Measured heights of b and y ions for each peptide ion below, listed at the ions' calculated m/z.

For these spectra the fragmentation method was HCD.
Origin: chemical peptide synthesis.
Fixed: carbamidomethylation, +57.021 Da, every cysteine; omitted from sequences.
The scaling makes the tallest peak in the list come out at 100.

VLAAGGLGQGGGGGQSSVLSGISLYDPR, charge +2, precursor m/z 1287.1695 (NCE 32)
175.119   5 = y1
213.160   3 = b2
272.172   100 = y2
284.197   4 = b3
387.199   3 = y3
469.277   5 = b6
550.262   4 = y4
582.361   3 = b7
639.382   1 = b8
663.346   3 = y5
750.378   14 = y6
767.441   2 = b9
863.462   2 = y7
920.484   7 = y8
1007.516   10 = y9
1120.600   7 = y10
1219.668   2 = y11
1306.700   2 = y12
1393.732   3 = y13
1578.812   1 = y15
1635.834   1 = y16
1692.855   1 = y17
1749.877   2 = y18
1806.898   3 = y19
1991.978   1 = y21

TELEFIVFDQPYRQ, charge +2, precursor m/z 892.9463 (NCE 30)
147.076   10 = y1
231.098   68 = b2
303.178   7 = y2
344.182   30 = b3
466.241   3 = y3
473.224   34 = b4
563.294   48 = y4
620.293   26 = b5
691.352   61 = y5
733.377   11 = b6
806.379   33 = y6
832.445   3 = b7
953.448   78 = y7
1052.516   100 = y8
1165.600   46 = y9
1312.668   36 = y10
1441.711   17 = y11
1554.795   5 = y12

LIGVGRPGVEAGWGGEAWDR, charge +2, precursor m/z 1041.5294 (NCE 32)
175.119   100 = y1
227.175   12 = b2
284.197   18 = b3
290.146   3 = y2
383.265   4 = b4
476.225   4 = y3
547.262   39 = y4
596.388   47 = b6
675.370   3 = b14^2
676.305   3 = y5
733.326   6 = y6
743.839   20 = y14^2
768.402   3 = b16^2
790.348   10 = y7
803.920   3 = b17^2
821.890   5 = y15^2
849.531   3 = b9
850.400   7 = y16^2
899.935   3 = y17^2
928.445   12 = y18^2
976.427   9 = y8
978.573   25 = b10
984.987   3 = y19^2
1033.449   19 = y9
1049.610   6 = b11
1104.486   37 = y10
1106.632   7 = b12
1233.528   12 = y11
1292.711   10 = b13
1332.597   5 = y12
1349.732   7 = b14
1389.618   6 = y13
1406.754   5 = b15
1486.671   100 = y14
1535.797   32 = b16
1606.834   15 = b17
1792.913   4 = b18
1907.940   70 = b19

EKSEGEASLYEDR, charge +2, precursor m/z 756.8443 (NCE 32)
175.119   24 = y1
258.145   14 = b2
290.146   20 = y2
345.177   15 = b3
419.188   11 = y3
474.219   6 = b4
531.241   2 = b5
582.252   21 = y4
660.284   3 = b6
692.323   23 = y12^2
695.336   16 = y5
731.321   3 = b7
782.368   37 = y6
818.353   1 = b8
853.405   50 = y7
931.437   1 = b9
982.448   16 = y8
1039.469   63 = y9
1168.512   31 = y10
1223.543   2 = b11
1255.544   100 = y11
1338.570   2 = b12

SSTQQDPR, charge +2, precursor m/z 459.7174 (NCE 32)
175.071   6 = b2
175.119   6 = y1
272.172   100 = y2
387.199   2 = y3
515.257   10 = y4
643.316   10 = y5
744.363   9 = y6

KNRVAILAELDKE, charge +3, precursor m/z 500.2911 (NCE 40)
148.060   45 = y1
200.127   3 = b3^2
249.661   5 = b4^2
276.155   100 = y2
285.180   29 = b5^2
341.722   45 = b6^2
391.182   58 = y3
398.264   18 = b7^2
399.246   16 = b3
433.782   11 = b8^2
498.315   21 = b4
504.266   34 = y4
569.352   90 = b5
633.309   29 = y5
682.436   84 = b6
704.346   45 = y6
795.520   21 = b7
817.430   11 = y7
866.557   13 = b8
995.600   21 = b9
1223.711   3 = b11

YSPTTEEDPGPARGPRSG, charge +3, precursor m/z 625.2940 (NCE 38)
251.103   2 = b2
473.247   3 = y5
476.260   100 = y10^2
598.294   2 = y12^2
662.816   2 = y13^2
713.339   6 = y14^2
763.863   5 = y15^2
812.390   2 = y16^2
951.512   3 = y10

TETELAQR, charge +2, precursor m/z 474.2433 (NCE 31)
175.119   8 = y1
231.098   36 = b2
303.178   6 = y2
332.145   3 = b3
374.215   24 = y3
487.299   40 = y4
616.341   23 = y5
717.389   100 = y6
846.432   6 = y7

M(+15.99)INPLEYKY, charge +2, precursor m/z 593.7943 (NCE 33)
182.081   100 = y1
261.127   76 = b2
310.176   47 = y2
375.170   43 = b3
406.713   7 = y6^2
472.222   11 = b4
473.239   42 = y3
503.257   37 = b8^2
602.282   30 = y4
714.349   16 = b6
715.366   15 = y5
812.419   80 = y6
926.462   67 = y7

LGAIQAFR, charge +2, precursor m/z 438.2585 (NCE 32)
171.113   45 = b2
175.119   19 = y1
242.150   39 = b3
317.687   4 = y5^2
322.187   7 = y2
355.234   1 = b4
393.224   26 = y3
521.283   69 = y4
634.367   32 = y5
705.404   33 = y6
762.426   100 = y7

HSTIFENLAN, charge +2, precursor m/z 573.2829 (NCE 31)
133.061   59 = y1
204.098   26 = y2
225.098   5 = b2
293.653   6 = b5^2
317.182   3 = y3
326.146   3 = b3
358.174   16 = b6^2
415.196   14 = b7^2
439.230   20 = b4
471.738   11 = b8^2
586.298   26 = b5
715.341   26 = b6
829.384   100 = b7
942.468   26 = b8
1013.505   17 = b9

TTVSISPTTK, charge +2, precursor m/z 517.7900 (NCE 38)
147.113   30 = y1
203.103   43 = b2
248.160   33 = y2
302.171   2 = b3
349.208   11 = y3
389.203   3 = b4
446.261   100 = y4
533.293   65 = y5
646.377   21 = y6
733.409   82 = y7
832.477   42 = y8

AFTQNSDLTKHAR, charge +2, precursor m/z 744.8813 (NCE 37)
175.119   33 = y1
219.113   69 = b2
246.156   33 = y2
320.160   15 = b3
383.215   63 = y3
511.310   26 = y4
612.358   46 = y5
635.829   17 = y11^2
725.442   71 = y6
840.469   43 = y7
927.501   66 = y8
1041.544   100 = y9
1169.602   36 = y10
1270.650   30 = y11

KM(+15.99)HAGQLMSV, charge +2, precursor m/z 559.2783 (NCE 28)
118.086   10 = y1
205.118   68 = y2
276.138   4 = b2
335.160   21 = b6^2
336.159   18 = y3
391.703   100 = b7^2
413.197   7 = b3
421.713   2 = y8^2
449.243   3 = y4
457.223   66 = b8^2
484.234   9 = b4
500.739   45 = b9^2
669.314   24 = b6
782.398   44 = b7
842.419   4 = y8
913.438   39 = b8
989.454   2 = y9
1000.470   4 = b9